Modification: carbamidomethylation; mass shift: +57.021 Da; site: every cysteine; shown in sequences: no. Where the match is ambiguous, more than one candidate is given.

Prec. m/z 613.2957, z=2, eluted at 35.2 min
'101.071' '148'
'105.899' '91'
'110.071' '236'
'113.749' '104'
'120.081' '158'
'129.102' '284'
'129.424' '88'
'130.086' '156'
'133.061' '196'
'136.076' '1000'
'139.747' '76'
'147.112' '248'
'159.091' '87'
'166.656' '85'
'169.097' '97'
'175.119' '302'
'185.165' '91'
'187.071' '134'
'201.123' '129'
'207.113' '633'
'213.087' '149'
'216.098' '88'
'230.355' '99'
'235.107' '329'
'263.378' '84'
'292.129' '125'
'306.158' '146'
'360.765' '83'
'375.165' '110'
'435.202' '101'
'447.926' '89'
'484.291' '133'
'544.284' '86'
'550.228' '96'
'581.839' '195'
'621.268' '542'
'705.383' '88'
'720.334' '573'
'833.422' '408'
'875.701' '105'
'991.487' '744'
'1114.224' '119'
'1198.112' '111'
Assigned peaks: 175.119 (y1); 306.158 (y2); 435.202 (y3); 550.228 (y4); 621.268 (y5); 720.334 (y6); 833.422 (y7); 991.487 (y9); 235.107 (b2); 292.129 (b3); 375.165 (b4-H2O); 207.113 (a2); 187.071 (internal AD); 136.076 (immonium Y)
Putative peptide: YAGTLVADEMR
Confidence in the match: very high, 99%
Could also be: -
Modified residues: none
Molecular formula: C52H84N14O18S
Precursor mass error: -3.3 ppm
Share of listed intensity explained: 59%
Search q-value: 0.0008
Observed mass: 1224.577 Da
Termini: one end was not made by the enzyme
Residues the ladder does not order: Y1-A2

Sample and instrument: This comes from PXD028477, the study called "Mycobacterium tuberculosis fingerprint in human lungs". Species in the dataset: Homo sapiens and Mycobacterium tuberculosis H37Rv. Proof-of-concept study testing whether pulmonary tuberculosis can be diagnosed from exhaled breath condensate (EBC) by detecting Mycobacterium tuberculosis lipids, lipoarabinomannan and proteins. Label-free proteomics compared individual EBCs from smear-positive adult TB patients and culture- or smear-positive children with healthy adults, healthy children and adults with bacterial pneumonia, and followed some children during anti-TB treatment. Sample details: material: exhaled breath condensate; extract: total protein, trypsin digest. Protease: trypsin. MS instrument: Q Exactive HF-X.